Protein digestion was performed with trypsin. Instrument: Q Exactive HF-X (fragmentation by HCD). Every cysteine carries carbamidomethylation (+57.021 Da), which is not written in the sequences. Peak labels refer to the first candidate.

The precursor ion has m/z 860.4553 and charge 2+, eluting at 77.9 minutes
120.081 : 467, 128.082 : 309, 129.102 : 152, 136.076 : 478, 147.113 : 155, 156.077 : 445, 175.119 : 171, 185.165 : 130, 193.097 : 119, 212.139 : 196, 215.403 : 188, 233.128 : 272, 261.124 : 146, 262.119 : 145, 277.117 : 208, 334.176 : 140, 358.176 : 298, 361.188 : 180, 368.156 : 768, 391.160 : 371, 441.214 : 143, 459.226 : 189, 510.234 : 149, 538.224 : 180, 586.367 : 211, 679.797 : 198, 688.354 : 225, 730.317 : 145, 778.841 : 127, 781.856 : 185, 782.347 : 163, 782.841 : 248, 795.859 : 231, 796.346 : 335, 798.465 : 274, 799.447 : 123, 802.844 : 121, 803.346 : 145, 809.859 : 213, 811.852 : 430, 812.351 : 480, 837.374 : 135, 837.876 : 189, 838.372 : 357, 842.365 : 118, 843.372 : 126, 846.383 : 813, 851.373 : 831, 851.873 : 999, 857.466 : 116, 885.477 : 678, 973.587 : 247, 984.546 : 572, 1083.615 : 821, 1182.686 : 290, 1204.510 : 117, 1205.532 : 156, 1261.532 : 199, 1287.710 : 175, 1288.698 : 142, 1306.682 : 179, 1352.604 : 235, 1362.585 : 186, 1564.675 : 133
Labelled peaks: 120.081 (Imm-F), 175.119 (y1), 277.117 (b2), 361.188 (internal NFV), 391.160 (b3), 510.234 (a4), 538.224 (b4), 586.367 (y6), 885.477 (y9), 984.546 (y10), 1083.615 (y11), 1182.686 (y12)
Assignment: FENFVVVSPDVGGVVR
Conf.: very high, 99%
Other possibilities: none close
Chemical formula: C79H122N20O23
Calculated monoisotopic mass: 1718.8992 Da
Error: -1.8 ppm
Explained intensity: 24%
Bonds covered: 8 of 15
Measured neutral mass: 1718.896 Da
Stretches of unproven order: F1-E2, S8-D10, V11-V15